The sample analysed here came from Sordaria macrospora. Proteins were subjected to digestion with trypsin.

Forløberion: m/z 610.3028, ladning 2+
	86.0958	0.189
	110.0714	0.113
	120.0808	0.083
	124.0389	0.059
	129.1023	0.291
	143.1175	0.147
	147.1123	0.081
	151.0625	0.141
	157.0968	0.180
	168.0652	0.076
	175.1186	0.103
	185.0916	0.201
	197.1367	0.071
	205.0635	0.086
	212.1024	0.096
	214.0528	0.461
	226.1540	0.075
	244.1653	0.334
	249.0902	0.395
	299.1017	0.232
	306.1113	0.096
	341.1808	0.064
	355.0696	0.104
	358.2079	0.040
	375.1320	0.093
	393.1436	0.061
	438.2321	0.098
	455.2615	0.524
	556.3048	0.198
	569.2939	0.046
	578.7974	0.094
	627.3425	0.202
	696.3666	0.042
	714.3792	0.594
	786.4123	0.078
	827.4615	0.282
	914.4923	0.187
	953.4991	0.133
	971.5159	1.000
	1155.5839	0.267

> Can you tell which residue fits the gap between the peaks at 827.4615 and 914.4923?
The interval measures 87.0308 and matches serine (S), residue mass 87.0320.

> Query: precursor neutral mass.
Evaluating 2 × (m/z − 1.00728) gives 1218.591 Da.

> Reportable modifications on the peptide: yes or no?
Yes. Modification list: oxidation on M2.

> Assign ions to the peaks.
| m/z | ion |
|---|---|
| 147.1123 | y1 +K |
| 244.1653 | y2 +P |
| 358.2079 | y3 +N |
| 455.2615 | y4 +P |
| 556.3048 | y5 +T |
| 627.3425 | y6 +A |
| 714.3792 | y7 +S |
| 827.4615 | y8 +L |
| 914.4923 | y9 +S |
| 971.5159 | y10 +G |
| 249.0902 | b2 +TM[+15.9949] |
| 306.1113 | b3 +G |
| 393.1436 | b4 +S |
| 129.1023 | y1-18 |
| 226.1540 | y2-18 |
| 341.1808 | y3-17 |
| 438.2321 | y4-17 |
| 696.3666 | y7-18 |
| 953.4991 | y10-18 |
| 185.0916 | b2-64 |
| 375.1320 | b4-18 |
| 205.0635 | int M[+15.9949]G |
| 212.1024 | int PN |
| 86.0958 | Imm-L/I |

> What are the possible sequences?
1. TM[+15.9949]GSLSATPNPK (almost certain)